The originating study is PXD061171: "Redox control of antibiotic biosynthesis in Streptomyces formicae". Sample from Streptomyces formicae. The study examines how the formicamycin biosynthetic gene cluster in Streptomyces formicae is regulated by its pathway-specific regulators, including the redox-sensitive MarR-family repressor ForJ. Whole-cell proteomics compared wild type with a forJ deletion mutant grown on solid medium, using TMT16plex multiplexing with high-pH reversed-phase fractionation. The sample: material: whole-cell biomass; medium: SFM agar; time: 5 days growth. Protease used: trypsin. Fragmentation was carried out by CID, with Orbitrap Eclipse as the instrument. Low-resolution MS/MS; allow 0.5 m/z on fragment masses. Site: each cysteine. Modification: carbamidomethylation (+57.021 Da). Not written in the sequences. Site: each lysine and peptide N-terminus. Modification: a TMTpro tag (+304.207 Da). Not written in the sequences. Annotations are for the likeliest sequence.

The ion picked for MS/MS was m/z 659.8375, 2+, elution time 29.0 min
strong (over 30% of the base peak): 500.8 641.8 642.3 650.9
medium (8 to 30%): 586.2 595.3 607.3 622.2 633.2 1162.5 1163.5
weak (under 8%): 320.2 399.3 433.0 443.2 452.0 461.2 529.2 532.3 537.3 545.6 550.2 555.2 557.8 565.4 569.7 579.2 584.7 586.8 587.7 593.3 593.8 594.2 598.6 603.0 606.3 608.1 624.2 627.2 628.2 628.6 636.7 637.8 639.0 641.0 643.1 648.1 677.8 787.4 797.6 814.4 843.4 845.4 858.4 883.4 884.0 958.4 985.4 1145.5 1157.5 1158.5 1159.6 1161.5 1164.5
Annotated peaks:
633.2 y8+
787.4 y10+
461.2 b1+
532.3 b2+
814.4 b6+
500.8 b8++
586.2 b11++
650.9 precursor-H2O++
Top candidate: RAPGGAADGGGE 0.99
Modified residues: only the fixed ones; Chemical formula: C47[13C]7H88N16[15N]2O20; Theoretical neutral mass: 1317.6598 Da; Intensity explained: 40%; From protein: Gluconate dehydratase (KY5_6807c, A0A291QK64); Location: 381-392; Taxon: Streptomyces formicae; Measured neutral mass: 1317.660 Da